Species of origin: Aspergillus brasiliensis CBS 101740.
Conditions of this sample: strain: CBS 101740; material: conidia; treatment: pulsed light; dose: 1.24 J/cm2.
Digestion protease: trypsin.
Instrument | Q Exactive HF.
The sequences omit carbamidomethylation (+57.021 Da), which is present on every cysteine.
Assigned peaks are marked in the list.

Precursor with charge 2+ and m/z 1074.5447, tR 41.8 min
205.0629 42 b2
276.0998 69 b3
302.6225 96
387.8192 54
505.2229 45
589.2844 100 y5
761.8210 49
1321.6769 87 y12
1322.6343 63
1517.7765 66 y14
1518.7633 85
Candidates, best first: {"M[Oxidation]GAVNAAPVPHLSNALPESEK": "90%"}
Elemental formula: C92H150N26O31S
Theoretical neutral mass: 2147.0681 Da
Mass error: +3.1 ppm
Intensity explained: 48%
Cleavages seen: 5 of 20
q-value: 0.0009
Organism: Aspergillus brasiliensis